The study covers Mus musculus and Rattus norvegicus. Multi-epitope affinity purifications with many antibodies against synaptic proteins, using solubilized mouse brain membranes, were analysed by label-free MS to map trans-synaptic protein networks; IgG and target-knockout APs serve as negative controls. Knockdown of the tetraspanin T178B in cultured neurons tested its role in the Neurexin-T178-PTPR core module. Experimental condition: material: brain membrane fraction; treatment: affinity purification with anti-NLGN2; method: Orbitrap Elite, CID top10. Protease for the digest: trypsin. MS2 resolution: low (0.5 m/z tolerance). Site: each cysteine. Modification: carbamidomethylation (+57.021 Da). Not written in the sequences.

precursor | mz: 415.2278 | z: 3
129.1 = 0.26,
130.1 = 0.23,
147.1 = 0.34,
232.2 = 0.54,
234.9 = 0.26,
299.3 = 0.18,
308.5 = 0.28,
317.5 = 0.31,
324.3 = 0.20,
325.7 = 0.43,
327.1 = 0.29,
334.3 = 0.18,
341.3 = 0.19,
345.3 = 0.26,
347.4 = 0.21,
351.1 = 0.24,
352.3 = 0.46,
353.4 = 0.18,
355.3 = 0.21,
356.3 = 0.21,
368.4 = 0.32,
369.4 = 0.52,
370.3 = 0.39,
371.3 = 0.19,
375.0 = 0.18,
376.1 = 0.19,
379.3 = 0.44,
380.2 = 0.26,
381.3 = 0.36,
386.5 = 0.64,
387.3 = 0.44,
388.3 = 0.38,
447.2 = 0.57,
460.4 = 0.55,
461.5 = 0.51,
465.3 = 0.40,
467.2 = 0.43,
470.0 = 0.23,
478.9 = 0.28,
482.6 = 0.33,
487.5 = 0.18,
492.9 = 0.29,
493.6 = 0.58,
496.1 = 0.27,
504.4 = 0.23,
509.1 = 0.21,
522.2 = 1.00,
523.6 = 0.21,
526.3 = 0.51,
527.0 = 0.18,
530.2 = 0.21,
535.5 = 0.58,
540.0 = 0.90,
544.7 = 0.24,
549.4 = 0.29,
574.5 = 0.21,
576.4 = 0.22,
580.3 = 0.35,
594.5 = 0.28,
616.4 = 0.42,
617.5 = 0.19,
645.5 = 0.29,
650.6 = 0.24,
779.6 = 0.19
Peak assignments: y1 (147.1) | y4 (522.2) | y5 (650.6) | y5²⁺ (325.7) | y6 (779.6) | y9²⁺ (540.0) | b3 (352.3) | b4 (465.3) | b5 (594.5) | b8²⁺ (492.9) | b9²⁺ (549.4) | y1-H2O (129.1) | y4-H2O (504.4) | y7²⁺ or b4-H2O (447.2)
Putative peptide: [+27.9949]-HSVLEKDFLK (likely, 80%); or HS[+27.9949]VLEKDFLK (long shot, 5%)
These differ only in where the modification sits.
Precursor neutral mass: 1242.662 Da